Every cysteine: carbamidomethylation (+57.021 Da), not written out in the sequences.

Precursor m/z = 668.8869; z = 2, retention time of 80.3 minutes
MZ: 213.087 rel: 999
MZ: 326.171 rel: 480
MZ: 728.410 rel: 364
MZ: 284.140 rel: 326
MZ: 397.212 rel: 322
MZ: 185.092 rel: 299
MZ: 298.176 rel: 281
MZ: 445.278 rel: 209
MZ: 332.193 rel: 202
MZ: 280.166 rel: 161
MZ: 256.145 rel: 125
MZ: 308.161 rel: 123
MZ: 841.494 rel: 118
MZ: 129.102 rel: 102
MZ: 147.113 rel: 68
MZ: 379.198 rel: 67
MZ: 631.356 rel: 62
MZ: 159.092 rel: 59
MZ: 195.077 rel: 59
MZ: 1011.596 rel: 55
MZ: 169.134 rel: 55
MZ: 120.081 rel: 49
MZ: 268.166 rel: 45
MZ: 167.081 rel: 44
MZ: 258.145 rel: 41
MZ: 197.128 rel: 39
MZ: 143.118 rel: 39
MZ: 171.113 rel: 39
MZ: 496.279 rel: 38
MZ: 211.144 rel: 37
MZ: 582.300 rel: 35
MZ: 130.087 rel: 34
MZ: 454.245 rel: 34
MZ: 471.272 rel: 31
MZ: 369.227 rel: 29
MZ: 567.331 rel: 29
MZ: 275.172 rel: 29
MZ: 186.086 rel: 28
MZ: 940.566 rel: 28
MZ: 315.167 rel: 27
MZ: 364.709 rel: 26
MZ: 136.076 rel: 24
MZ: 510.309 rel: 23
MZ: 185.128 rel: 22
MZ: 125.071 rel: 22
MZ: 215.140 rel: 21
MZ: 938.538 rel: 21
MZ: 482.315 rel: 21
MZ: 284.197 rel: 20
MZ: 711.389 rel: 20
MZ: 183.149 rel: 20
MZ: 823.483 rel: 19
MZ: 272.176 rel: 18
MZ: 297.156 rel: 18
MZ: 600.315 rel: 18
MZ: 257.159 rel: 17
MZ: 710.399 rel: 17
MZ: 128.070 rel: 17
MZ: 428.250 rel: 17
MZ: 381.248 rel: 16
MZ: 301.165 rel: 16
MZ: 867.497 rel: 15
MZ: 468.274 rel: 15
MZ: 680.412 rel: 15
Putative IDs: {"(+26.02)-EGIAVLPWIGQK": "90%"}
Monoisotopic mass: 1335.7551 Da | Error: +3.1 ppm | Matched intensity: 87% | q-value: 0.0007 | Taxon: Treponema denticola | Neutral mass: 1335.759 Da
Peak assignments: 128.070 a1, 129.102 y1-H2O, 130.087 y1-NH3, 143.118 internal GI-CO, 147.113 y1, 159.092 imm. W, 171.113 internal GI, 183.149 internal LP-CO, 185.092 a2, 185.128 internal IA, 186.086 internal GQ, 195.077 b2-H2O, 211.144 internal LP, 213.087 b2, 256.145 internal PW-CO, 257.159 y2-H2O, 258.145 y2-NH3, 275.172 y2, 284.140 internal PW, 284.197 internal IAV, 298.176 a3, 308.161 b3-H2O, 315.167 y3-NH3, 326.171 b3, 332.193 y3, 364.709 y6^2+, 379.198 b4-H2O, 381.248 internal AVLP, 397.212 b4, 428.250 y4-NH3, 445.278 y4, 454.245 internal PWIG, 496.279 b5, 510.309 internal LPWI, 582.300 internal PWIGQ, 631.356 y5, 711.389 y6-NH3, 728.410 y6, 841.494 y7, 940.566 y8, 1011.596 y9

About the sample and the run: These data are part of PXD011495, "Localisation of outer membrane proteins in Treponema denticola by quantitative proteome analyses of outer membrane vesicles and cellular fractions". The sample was prepared from Treponema denticola ATCC 35405. The sample: strain: ATCC 35405. Digested with trypsin. Instrument: Q Exactive; fragmentation: HCD.